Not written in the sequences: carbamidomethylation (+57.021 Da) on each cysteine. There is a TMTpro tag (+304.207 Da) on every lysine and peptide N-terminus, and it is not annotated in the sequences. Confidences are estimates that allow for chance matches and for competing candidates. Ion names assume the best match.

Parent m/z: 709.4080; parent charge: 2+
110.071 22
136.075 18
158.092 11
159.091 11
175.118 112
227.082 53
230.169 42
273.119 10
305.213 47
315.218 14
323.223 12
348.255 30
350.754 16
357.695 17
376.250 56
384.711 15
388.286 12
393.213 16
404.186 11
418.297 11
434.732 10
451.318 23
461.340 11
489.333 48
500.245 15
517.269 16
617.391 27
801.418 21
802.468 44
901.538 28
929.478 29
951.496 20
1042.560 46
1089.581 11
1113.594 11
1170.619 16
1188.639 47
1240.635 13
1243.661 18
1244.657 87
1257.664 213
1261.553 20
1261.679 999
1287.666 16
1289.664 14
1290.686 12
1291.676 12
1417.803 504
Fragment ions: 175.118 is y1, 404.186 is y4, 517.269 is y5, 801.418 is y8, 929.478 is y9, 1042.560 is y10, 376.250 is b1, 489.333 is b2, 617.391 is b3, 802.468 is b5, 901.538 is b6, 158.092 is y1-NH3, 273.119 is y2-NH3, 500.245 is y5-NH3, 348.255 is a1, 461.340 is a2, 1417.803 is prec, 305.213 is cleaved tag
Best match: AIQGQVLGGDR
Confidence: 99%
Modifications: only the fixed ones; Theoretical neutral mass: 1416.8010 Da; Precursor mass error: +0.3 ppm; Bonds covered: 7 of 10; Cleavage: one end was not made by the enzyme; Order taken from the database: G4-Q5, G8-D10

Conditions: Digestion protease: trypsin. Mass spectrometer used: Orbitrap Exploris 480. Fragment peaks have been charge-reduced to 1+ wherever their charge could be determined.